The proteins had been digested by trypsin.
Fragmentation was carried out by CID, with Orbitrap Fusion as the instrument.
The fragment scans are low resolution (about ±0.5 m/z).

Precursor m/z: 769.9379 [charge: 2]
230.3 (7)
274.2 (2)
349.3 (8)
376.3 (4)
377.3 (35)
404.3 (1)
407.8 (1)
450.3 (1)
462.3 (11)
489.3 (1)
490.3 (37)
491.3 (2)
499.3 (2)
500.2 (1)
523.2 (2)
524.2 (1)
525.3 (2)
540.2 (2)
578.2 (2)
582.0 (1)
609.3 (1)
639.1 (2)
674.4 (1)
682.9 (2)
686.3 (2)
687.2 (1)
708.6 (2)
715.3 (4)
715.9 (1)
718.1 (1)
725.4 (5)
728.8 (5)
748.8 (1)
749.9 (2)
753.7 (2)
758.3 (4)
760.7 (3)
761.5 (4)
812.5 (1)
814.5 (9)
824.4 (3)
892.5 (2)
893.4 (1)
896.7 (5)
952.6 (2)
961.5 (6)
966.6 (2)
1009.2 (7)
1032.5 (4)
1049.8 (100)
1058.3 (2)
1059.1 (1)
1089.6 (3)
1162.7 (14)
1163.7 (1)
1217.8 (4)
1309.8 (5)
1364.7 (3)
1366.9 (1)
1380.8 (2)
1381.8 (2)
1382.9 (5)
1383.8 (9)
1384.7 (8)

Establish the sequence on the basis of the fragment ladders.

The precursor appears at m/z 769.9379 with charge 2+; its neutral mass is 1537.861 Da.

y ladder (C-terminus first), start = water + proton (19.018):
y ion 725.4: +706.4 = an unresolved gap
y ion 824.4: +99.0 = V
y ion 952.6: +128.2 = Q
y ion 1049.8: +97.2 = P
y ion 1162.7: +112.9 = L/I
The whole peptide (MH+) lies 376.2 above the last y ion, matching F with the terminal +229.16

The b ladder begins at 1.007 (a proton) and is read from the N-terminus:
b1 377.3: +376.3 = F with the terminal +229.16
b2 490.3: +113.0 = L/I
b4 715.3: +225.0 = possibly P + Q (order not shown)
b5 814.5: +99.2 = V
b6 961.5: +147.0 = F
b7 1089.6: +128.1 = Q
b8 1217.8: +128.2 = Q
b9 1364.7: +146.9 = F
Last b ion to MH+ minus water: 156.2 = R

The assignment is [+229.1629]-FIPQVFQQFR, and calculation gives its mass as 1537.861 Da. The steps do not tell L from I, so the letters chosen there are not shown by the ladders.

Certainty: almost certain
Explained peaks: 725.4 = y5, 824.4 = y6, 952.6 = y7, 1049.8 = y8, 1162.7 = y9, 377.3 = b1, 490.3 = b2, 715.3 = b4, 814.5 = b5, 961.5 = b6, 1089.6 = b7, 1217.8 = b8, 1364.7 = b9, 1032.5 = y8-NH3, 349.3 = a1, 462.3 = a2, 491.3 = b2 iso1, 1163.7 = y9 iso1